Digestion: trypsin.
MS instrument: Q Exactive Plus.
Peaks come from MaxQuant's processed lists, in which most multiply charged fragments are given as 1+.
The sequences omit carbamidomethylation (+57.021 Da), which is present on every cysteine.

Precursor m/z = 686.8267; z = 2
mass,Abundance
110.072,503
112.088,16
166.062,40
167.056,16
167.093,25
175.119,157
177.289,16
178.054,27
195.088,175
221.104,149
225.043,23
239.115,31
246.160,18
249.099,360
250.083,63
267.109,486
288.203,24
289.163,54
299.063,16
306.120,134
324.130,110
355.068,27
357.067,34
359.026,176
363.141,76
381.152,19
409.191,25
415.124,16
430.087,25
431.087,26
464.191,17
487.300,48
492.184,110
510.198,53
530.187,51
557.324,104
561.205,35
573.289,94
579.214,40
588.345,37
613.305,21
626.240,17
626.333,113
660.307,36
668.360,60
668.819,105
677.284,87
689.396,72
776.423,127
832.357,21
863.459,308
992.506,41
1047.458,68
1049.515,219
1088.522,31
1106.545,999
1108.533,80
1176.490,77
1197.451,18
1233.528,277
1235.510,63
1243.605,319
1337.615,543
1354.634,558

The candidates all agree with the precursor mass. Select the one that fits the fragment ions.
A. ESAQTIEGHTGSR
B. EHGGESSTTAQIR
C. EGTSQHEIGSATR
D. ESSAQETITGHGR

B, sequence EHGGESSTTAQIR. Matching b and y ions: 2 for A, 15 for B, 2 for C and 2 for D.

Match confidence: very high
Annotation: {"110.07": "immonium H", "112.09": "immonium R-NH3", "167.09": "int(HG-CO)", "175.12": "y(1)", "195.09": "int(HG)", "239.12": "a(2)", "249.10": "b(2)-H2O", "267.11": "b(2)", "288.20": "y(2)", "306.12": "b(3)-H2O", "324.13": "b(3)", "363.14": "b(4)-H2O", "381.15": "b(4)", "487.30": "y(4)", "492.18": "b(5)-H2O", "510.20": "b(5)", "579.21": "b(6)-H2O", "588.35": "y(5)", "613.31": "y(12)-H2O++", "689.40": "y(6)", "776.42": "y(7)", "863.46": "y(8)", "992.51": "y(9)", "1049.52": "y(10)", "1106.55": "y(11)", "1243.61": "y(12)"}